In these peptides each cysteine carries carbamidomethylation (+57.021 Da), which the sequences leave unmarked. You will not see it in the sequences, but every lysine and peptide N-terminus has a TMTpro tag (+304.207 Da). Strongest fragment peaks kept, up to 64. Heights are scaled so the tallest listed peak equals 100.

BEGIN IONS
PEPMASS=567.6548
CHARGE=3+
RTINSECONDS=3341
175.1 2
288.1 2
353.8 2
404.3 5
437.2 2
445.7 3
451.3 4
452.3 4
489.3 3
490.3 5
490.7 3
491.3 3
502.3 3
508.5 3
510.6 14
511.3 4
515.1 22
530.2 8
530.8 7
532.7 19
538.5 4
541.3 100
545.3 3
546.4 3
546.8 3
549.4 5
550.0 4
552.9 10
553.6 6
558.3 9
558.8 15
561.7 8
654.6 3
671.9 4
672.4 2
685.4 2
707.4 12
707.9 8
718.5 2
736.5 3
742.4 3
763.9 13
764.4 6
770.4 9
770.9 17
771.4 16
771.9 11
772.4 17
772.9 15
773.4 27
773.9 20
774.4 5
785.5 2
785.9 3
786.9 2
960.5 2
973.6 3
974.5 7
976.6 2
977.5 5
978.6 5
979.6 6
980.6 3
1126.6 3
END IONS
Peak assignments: 175.1 is y1, 515.1 is y10^2+, 558.3 is b3-NH3, 561.7 is precursor-H2O^3+, 671.9 is b11^2+, 672.4 is b4, 685.4 is y7, 707.4 is b12^2+, 742.4 is y8, 763.9 is b13^2+, 1126.6 is y11
Leading candidate: GGRPWTGPGTAALR
Confidence in the match: 0.90
Other candidates: nothing close
Intensity explained: 16% | Backbone bonds with an ion: 7 of 13 | Species: Streptomyces formicae | Neutral mass: 1699.943 Da

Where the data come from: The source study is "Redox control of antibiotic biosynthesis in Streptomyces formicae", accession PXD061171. Organism of origin: Streptomyces formicae. Sample conditions: material: whole-cell biomass; medium: SFM agar; time: 5 days growth. The protease here was trypsin. Mass spectrometer: Orbitrap Eclipse. Fragmentation method: CID. Expect fragment mass errors of up to 0.5 m/z.